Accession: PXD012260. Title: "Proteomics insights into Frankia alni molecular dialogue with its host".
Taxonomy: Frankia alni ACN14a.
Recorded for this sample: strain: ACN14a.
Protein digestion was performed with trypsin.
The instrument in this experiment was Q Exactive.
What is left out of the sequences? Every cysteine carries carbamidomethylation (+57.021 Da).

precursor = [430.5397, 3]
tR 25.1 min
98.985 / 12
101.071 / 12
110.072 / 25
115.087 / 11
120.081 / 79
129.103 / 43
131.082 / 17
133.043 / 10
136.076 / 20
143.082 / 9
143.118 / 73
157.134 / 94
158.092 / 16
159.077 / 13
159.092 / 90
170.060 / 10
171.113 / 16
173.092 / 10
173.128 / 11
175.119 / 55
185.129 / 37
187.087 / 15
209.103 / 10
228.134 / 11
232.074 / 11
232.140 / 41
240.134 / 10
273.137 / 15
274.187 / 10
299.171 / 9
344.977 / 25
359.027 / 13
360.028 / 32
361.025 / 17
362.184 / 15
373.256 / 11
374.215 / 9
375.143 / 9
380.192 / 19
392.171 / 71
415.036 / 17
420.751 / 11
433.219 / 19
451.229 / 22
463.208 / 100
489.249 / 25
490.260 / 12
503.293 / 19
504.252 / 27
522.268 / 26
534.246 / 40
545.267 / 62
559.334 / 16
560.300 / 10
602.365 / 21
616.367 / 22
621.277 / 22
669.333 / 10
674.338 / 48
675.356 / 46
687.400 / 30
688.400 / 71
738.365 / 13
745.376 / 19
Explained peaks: 175.119 y1; 232.140 y2; 392.171 y3; 463.208 y4; 534.246 y5; 621.277 y6; 380.192 b3; 451.229 b4; 522.268 b5; 669.333 b6; 158.092 y1-NH3; 375.143 y3-NH3; 362.184 b3-H2O; 433.219 b4-H2O; 504.252 b5-H2O; 738.365 b7-H2O; 110.072 imm(H); 120.081 imm(F); 133.043 imm(C(cam))
Best hit: ELHAAFSAACGR
Estimated probability: 99%
Modified residues: only the fixed ones; Error: -0.8 ppm; Bond coverage: 9 of 11; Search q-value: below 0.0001; Protein match: UDP-glucose 4-epimerase (galE, Q0RDT8); Protein's organism: Frankia alni; Precursor neutral mass: 1288.597 Da